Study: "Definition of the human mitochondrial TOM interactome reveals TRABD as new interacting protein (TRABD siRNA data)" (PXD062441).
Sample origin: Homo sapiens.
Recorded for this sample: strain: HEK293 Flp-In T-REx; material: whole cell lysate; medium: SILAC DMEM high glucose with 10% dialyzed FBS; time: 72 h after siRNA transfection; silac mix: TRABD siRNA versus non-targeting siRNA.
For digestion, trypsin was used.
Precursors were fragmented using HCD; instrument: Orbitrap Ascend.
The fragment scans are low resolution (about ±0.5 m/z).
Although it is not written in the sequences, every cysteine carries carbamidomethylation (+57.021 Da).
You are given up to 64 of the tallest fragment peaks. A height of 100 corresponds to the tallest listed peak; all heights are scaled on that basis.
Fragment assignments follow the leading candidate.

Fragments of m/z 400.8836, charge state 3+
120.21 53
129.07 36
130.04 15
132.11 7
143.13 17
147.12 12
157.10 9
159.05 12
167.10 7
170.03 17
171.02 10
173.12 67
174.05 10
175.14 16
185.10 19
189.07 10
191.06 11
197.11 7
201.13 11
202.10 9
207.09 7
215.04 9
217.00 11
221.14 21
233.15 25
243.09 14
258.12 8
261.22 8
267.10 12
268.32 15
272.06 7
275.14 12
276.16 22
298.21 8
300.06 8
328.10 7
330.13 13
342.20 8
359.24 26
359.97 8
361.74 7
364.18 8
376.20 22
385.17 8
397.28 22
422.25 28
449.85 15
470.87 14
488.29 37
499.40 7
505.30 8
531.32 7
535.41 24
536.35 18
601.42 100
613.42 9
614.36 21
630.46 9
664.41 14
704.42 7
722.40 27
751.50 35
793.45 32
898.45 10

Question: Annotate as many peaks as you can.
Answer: [(120.21, "F immonium"), (167.10, "y1-H2O"), (185.10, "y1"), (233.15, "a2"), (261.22, "b2"), (298.21, "y2"), (361.74, "y6²⁺"), (397.28, "y7²⁺"), (470.87, "y8²⁺"), (535.41, "y9-H2O²⁺"), (536.35, "y4 or b5"), (704.42, "y6-H2O"), (722.40, "y6"), (793.45, "y7")]

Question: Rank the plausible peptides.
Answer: LFFAGEHTIR(+10.01)
Confidence: almost certain, 99%

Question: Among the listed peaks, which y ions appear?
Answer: y1, y2, y6, y7 and y8.

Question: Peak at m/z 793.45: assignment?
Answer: m/z 793.45 is identified as y7, representing the last 7 residues (AGEHTIR), charge 1+.

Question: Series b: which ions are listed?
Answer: b2.

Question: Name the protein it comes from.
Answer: Lysine-specific histone demethylase 1A (KDM1A, O60341), residues 796 to 805.